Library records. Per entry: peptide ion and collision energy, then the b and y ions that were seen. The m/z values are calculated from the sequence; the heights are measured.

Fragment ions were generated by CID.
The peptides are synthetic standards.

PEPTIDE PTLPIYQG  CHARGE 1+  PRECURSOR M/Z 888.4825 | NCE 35
367.161 90 y3
409.245 30 b4
522.329 140 b5
577.298 999 y5
685.392 370 b6
690.382 210 y6
813.451 400 b7

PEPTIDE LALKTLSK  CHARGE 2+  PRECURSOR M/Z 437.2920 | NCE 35
147.113 70 y1
185.128 320 b2
234.145 100 y2
288.689 10 y5^2+
298.213 50 b3
345.231 629 y6^2+
347.229 40 y3
380.750 729 y7^2+
426.307 30 b4
448.277 280 y4
527.355 30 b5
576.372 400 y5
640.439 90 b6
689.456 999 y6
727.471 160 b7
760.493 200 y7

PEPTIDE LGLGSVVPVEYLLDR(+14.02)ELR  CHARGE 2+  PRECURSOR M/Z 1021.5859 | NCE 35
288.203 110 y2
341.218 50 b4
417.246 80 y3
428.250 10 b5
527.319 140 b6
587.362 999 y4
610.835 60 y9^2+
626.387 70 b7
660.370 40 y10^2+
708.896 470 y11^2+
723.440 10 b8
758.430 190 y12^2+
807.964 100 y13^2+
813.467 20 b15^2+
822.508 200 b9
851.480 30 y14^2+
877.988 80 b16^2+
879.991 430 y15^2+
928.557 80 y7
936.533 110 y16^2+
951.551 100 b10
965.044 20 y17^2+
1091.621 200 y8
1114.614 40 b11
1227.698 110 b12
1319.732 10 y10
1416.785 310 y11
1455.809 420 b14
1515.853 60 y12
1614.921 30 y13
1625.926 60 b15
1754.969 470 b16
1868.053 160 b17

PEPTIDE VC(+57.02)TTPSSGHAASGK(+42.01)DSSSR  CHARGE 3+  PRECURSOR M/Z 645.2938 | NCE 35
260.106 90 b2
361.154 20 b3
436.215 20 y4
462.202 20 b4
551.242 20 y5
601.281 10 y12^2+
607.267 10 b13^2+
688.313 20 y14^2+
736.840 490 y15^2+
749.833 10 b15^2+
778.369 20 y7
787.364 190 y16^2+
837.888 999 y17^2+
865.401 30 y8
917.903 60 y18^2+
936.438 20 y9
1007.475 10 y10

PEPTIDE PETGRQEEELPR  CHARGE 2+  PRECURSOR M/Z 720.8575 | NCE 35
227.103 30 b2
272.172 110 y2
328.150 10 b3
385.256 400 y3
386.695 90 y6^2+
450.725 70 y7^2+
514.298 390 y4
528.733 50 b9^2+
541.273 110 b5
557.286 50 y9^2+
607.810 999 y10^2+
633.802 20 b11^2+
643.341 320 y5
669.331 50 b6
672.331 70 y11^2+
772.384 70 y6
798.374 260 b7
900.442 180 y7
927.417 370 b8
1056.459 509 b9
1169.543 280 b10
1266.596 50 b11

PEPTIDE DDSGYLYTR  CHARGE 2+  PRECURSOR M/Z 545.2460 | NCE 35
175.119 40 y1
231.061 260 b2
276.167 270 y2
318.093 110 b3
358.192 40 y5^2+
375.115 80 b4
430.219 190 y7^2+
439.230 869 y3
487.733 100 y8^2+
538.178 120 b5
552.314 999 y4
651.262 480 b6
715.377 350 y5
772.399 330 y6
814.325 190 b7
859.431 519 y7
915.373 60 b8